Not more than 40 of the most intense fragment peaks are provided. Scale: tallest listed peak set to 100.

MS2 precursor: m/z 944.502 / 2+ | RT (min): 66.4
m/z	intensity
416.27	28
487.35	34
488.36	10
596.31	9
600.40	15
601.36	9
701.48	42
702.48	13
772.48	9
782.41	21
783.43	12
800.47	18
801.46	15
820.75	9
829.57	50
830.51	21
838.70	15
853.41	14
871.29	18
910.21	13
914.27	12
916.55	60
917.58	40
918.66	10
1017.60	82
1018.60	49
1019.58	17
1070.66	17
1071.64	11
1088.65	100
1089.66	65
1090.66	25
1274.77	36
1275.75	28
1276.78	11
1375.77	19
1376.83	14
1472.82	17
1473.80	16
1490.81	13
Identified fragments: y4 at 416.27, y5 at 487.35, y6 at 600.40, y7 at 701.48, y8 at 829.57, y9 at 916.55, y10 at 1017.60, y11 at 1088.65, y12 at 1274.77, y13 at 1375.77, y14 at 1490.81, y17 2+ at 838.70, b8 at 800.47, b15 at 1472.82, y11-H2O at 1070.66, b7-H2O at 596.31, b8-H2O at 782.41, b9-H2O at 853.41, a8 at 772.48, y5 13C at 488.36, y7 13C at 702.48, b8-H2O 13C at 783.43, y8 13C at 830.51, y9 13C at 917.58, y10 13C at 1018.60, y11 13C at 1089.66, y12 13C at 1275.75, y13 13C at 1376.83
Interpretation: VLGGADTWATSQTLAGALR
Confidence: 99%
Also possible: none in contention
Formula: C82H134N24O27; Intensity explained: 84%; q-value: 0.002; Precursor neutral mass: 1886.989 Da; Residues whose order the peaks leave open: V1-L2, G3-A5, G16-R19

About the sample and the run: Sample conditions: organism: Mus musculus gut microbiota; material: stool; treatment: 15N-labelled diet; mixture: labelled sample plus unlabelled day 0 reference. Digestion protease: trypsin. The instrument in this experiment was LTQ Orbitrap Elite; ions were fragmented by CID. Fragment tolerance: 0.5 m/z.